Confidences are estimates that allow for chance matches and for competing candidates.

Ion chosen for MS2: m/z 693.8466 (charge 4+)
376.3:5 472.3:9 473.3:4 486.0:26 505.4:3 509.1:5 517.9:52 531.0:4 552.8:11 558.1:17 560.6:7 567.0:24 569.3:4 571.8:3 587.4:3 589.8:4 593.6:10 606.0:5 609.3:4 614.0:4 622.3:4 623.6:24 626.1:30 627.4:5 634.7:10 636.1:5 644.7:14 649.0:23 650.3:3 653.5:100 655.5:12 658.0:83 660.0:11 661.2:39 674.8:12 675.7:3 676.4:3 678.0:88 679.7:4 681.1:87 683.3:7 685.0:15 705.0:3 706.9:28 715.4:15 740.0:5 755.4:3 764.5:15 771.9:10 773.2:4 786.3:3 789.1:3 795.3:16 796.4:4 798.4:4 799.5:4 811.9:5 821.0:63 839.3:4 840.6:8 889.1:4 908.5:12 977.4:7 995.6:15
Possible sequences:
- (+229.16)-ELPPELSHLDPNS(+79.97)PM(+15.99)REEK(+229.16) - near certain
Formula: C111[13C]8H193N28[15N]2O41PS; Precursor mass error: -1.2 ppm; Bond coverage: 11 of 18; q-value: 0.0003; Source protein: Chromatin remodeling regulator CECR2 (CECR2, Q9BXF3); Residues the ladder does not order: E1-L2, P4-E5, P11-S13, P14-E17
What each peak is:
376.3 5 y1+
472.3 9 b2+
473.3 4 b2+ iso1
486.0 26 ?
505.4 3 y2+
509.1 5 ?
517.9 52 y6++
531.0 4 ?
552.8 11 ?
558.1 17 ?
560.6 7 ?
567.0 24 b8++
569.3 4 b3+
571.8 3 ?
587.4 3 ?
589.8 4 ?
593.6 10 y12+++
606.0 5 ?
609.3 4 y8-H3PO4++
614.0 4 ?
622.3 4 ?
623.6 24 b9++
626.1 30 ?
627.4 5 ?
634.7 10 ?
636.1 5 ?
644.7 14 ?
649.0 23 ?
650.3 3 ?
653.5 100 ?
655.5 12 ?
658.0 83 y9-H3PO4++ or y8++
660.0 11 ?
661.2 39 ?
674.8 12 ?
675.7 3 ?
676.4 3 ?
678.0 88 ?
679.7 4 ?
681.1 87 b10++
683.3 7 ?
685.0 15 ?
705.0 3 ?
706.9 28 y9++
715.4 15 y10-H3PO4++
740.0 5 ?
755.4 3 ?
764.5 15 y10++
771.9 10 y11-H3PO4++
773.2 4 ?
786.3 3 ?
789.1 3 ?
795.3 16 b5+
796.4 4 b5+ iso1
798.4 4 ?
799.5 4 ?
811.9 5 ?
821.0 63 y11++ or b13-H3PO4++
839.3 4 ?
840.6 8 y12-H3PO4++
889.1 4 ?
908.5 12 b6+
977.4 7 b7-H2O+
995.6 15 b7+

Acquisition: The sample is from Homo sapiens. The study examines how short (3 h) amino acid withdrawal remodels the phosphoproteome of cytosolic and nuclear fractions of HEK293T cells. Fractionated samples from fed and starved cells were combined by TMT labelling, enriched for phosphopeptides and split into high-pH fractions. Sample conditions: strain: HEK293T; material: cells; extract: phosphopeptide enrichment (Fe-NTA); fraction: 5. The proteins had been digested by trypsin. Fragmentation: CID; instrument: Orbitrap Fusion Lumos. Fragment masses are of low resolution, good to about 0.5 m/z.